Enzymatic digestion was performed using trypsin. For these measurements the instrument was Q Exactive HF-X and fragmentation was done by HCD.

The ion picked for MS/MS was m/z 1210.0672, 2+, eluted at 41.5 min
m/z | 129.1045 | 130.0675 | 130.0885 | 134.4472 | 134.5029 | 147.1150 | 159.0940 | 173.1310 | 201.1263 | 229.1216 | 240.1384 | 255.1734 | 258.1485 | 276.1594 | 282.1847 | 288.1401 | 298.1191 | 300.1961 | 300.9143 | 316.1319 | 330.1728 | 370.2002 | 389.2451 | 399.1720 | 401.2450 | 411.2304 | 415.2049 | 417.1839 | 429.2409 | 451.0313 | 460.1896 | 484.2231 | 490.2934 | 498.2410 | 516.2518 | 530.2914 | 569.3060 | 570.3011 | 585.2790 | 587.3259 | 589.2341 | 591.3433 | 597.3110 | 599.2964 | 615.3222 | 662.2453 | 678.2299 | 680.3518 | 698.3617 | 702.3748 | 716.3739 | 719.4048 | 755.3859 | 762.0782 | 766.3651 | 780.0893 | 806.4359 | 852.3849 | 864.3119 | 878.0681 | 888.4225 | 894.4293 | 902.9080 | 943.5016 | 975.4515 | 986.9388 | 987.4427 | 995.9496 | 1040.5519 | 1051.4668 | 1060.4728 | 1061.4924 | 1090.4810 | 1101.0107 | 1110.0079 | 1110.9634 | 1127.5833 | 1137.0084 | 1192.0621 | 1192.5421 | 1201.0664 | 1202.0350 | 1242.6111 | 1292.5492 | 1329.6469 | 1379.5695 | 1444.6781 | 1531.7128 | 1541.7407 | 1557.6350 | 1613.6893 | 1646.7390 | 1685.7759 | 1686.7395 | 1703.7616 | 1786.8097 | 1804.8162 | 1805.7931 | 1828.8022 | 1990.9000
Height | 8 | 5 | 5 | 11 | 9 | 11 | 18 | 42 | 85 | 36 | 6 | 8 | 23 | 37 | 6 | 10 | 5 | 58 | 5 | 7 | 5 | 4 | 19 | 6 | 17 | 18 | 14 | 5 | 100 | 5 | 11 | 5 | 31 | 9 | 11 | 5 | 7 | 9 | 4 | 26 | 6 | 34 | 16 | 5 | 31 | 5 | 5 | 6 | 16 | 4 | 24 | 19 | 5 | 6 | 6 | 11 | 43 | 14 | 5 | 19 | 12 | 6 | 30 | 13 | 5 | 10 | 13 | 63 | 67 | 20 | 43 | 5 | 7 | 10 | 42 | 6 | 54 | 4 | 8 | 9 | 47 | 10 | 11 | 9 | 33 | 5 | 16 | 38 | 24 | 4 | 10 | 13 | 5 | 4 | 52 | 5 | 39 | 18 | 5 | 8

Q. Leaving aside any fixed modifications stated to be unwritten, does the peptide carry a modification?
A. None.

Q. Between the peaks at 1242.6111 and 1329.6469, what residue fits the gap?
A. Difference 87.0358, in line with serine (S) (residue mass 87.0320).

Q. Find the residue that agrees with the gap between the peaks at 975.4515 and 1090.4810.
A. The observed gap, 115.0295, agrees with the residue mass of aspartate (D), 115.0269.

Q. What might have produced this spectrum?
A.
1. SIVEWTGDSDSDSPHSQTTIEK (99%)

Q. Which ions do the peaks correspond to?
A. 129.1045 [y1-H2O+], 130.0885 [y1-NH3+], 147.1150 [y1+], 159.0940 [Imm-W], 173.1310 [a2+], 201.1263 [b2+], 229.1216 [internal-VE], 258.1485 [y2-H2O+], 276.1594 [y2+], 282.1847 [b3-H2O+], 288.1401 [internal-WT], 300.1961 [b3+], 316.1319 [internal-EW], 389.2451 [y3+], 399.1720 [internal-EWT-H2O], 401.2450 [a4+], 411.2304 [b4-H2O+], 415.2049 [internal-VEW], 417.1839 [internal-EWT], 429.2409 [b4+], 460.1896 [internal-WTGD], 490.2934 [y4+], 516.2518 [internal-VEWT], 587.3259 [a5+], 591.3433 [y5+], 597.3110 [b5-H2O+], 615.3222 [b5+], 698.3617 [b6-H2O+], 702.3748 [y6-NH3+], 716.3739 [b6+], 719.4048 [y6+], 755.3859 [b7-H2O+], 766.3651 [y14++], 806.4359 [y7+], 852.3849 [y16++], 888.4225 [b8+], 902.9080 [y17++], 943.5016 [y8+], 975.4515 [b9+], 986.9388 [y18-H2O++], 987.4427 [y18-NH3++], 995.9496 [y18++], 1040.5519 [y9+], 1051.4668 [y19-H2O++], 1060.4728 [y19++], 1090.4810 [b10+], 1101.0107 [y20-H2O++], 1110.0079 [y20++], 1127.5833 [y10+], 1137.0084 [b21++], 1201.0664 [precursor-H2O++], 1242.6111 [y11+], 1292.5492 [b12+], 1329.6469 [y12+], 1379.5695 [b13+], 1444.6781 [y13+], 1531.7128 [y14+], 1613.6893 [b15+], 1646.7390 [y15+], 1686.7395 [y16-NH3+], 1703.7616 [y16+], 1786.8097 [y17-H2O+], 1804.8162 [y17+], 1828.8022 [b17+], 1990.9000 [y18+]

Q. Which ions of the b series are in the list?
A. b2, b3, b4, b5, b6, b8, b9, b10, b12, b13, b15, b17 and b21.

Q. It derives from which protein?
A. DUF1775 domain-containing protein (CNY62_04035, A0A1D2KDZ1, Brochothrix thermosphacta), residues 133 to 154 (not unique: other genes encoding it, 1).

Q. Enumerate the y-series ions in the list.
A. y1, y2, y3, y4, y5, y6, y7, y8, y9, y10, y11, y12, y13, y14, y15, y16, y17, y18, y19 and y20.